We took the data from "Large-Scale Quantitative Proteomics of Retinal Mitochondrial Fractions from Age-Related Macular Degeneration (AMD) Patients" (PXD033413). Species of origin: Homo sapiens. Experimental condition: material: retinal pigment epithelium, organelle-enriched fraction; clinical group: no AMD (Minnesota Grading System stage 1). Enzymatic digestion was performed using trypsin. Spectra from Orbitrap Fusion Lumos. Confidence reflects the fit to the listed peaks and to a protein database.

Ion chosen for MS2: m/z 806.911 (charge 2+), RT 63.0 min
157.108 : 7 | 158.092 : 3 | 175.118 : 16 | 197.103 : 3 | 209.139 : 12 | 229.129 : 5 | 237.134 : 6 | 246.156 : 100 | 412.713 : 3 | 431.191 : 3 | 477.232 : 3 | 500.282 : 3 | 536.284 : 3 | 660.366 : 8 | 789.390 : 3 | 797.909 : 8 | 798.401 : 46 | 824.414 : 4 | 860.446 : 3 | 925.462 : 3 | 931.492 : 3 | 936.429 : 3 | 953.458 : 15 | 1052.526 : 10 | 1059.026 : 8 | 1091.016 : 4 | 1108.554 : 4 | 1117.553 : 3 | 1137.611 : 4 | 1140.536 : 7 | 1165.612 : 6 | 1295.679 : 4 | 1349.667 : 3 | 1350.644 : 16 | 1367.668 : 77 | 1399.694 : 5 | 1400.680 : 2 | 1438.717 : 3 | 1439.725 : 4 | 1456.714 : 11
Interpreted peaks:
175.118  y1 +R
246.156  y2 +A
660.366  y6
860.446  y8 +AE
1117.553  y10 +WA
1399.694  y14
1456.714  y15 +G
824.414  b9
412.713  b9^2
953.458  b10 +E
477.232  b10^2
1052.526  b11 +V
1165.612  b12 +I
1367.668  b14 +SN[Deamidated]
1438.717  b15 +A
157.108  y1-H2O
158.092  y1-NH3
229.129  y2-NH3
431.191  y4-NH3
197.103  b2-NH3
936.429  b10-NH3
1349.667  b14-H2O
1350.644  b14-NH3
925.462  a10
1137.611  a12
797.909  parent-H2O^2
798.401  parent-NH3^2
1439.725  b15 13C
Peptide matches:
#1 RGPGGAWAAEVISN[Deamidated]AR - firm
Modified residues: deamidation on N14
Calculated monoisotopic mass: 1611.8118 Da
From protein: Serum amyloid A-2 protein (SAA2, P0DJI9)